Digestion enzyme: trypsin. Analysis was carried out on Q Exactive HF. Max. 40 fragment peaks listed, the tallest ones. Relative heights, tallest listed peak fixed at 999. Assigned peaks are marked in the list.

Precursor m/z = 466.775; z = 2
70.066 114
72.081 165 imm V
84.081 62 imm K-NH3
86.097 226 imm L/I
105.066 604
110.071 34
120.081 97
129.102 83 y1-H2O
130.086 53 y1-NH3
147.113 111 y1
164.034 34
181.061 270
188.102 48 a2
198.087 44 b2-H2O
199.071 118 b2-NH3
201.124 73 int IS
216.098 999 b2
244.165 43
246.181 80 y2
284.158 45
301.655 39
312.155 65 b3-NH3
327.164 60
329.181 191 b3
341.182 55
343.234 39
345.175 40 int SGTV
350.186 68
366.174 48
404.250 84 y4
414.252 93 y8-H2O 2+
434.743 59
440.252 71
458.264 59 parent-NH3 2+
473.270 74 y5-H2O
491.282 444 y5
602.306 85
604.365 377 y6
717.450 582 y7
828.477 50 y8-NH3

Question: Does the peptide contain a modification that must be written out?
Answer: No.

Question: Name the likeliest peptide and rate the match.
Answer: SQLISGTVK (confidence 99%)

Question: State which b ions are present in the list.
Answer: b2 and b3.